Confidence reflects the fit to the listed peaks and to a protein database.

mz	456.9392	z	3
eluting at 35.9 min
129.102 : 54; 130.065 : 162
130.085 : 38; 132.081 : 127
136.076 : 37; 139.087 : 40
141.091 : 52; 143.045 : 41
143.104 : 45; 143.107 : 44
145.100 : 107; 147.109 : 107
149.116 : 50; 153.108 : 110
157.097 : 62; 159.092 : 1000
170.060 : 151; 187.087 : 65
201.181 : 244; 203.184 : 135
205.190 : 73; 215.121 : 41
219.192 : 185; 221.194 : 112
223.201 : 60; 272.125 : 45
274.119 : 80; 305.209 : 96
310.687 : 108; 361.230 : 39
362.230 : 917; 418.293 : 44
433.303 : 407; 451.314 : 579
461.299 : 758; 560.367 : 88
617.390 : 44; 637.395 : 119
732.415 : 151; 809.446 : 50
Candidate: (+304.21)-GVVGDWK(+304.21)
Chance of being right: 0.99
Molecular formula: C49[13C]14H101N15[15N]2O16
Calculated mass: 1367.8023 Da
Intensity explained: 67%
Cleavages seen: 6 of 6
Neutral mass: 1367.796 Da
Order not shown by the fragments: none
Peak identities: y1 at 451.314, y2 at 637.395, y4 at 809.446, b1 at 362.230, b2 at 461.299, b3 at 560.367, b4 at 617.390, b5 at 732.415, y2-17^2 at 310.687, a2 at 433.303, int VG-28 at 129.102, int VG at 157.097, int VGD at 272.125, Imm-W at 159.092, cleaved tag at 305.209

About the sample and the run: The sample was obtained from Capra hircus. Proteins were cut into peptides with trypsin. Instrument of acquisition: Q Exactive HF.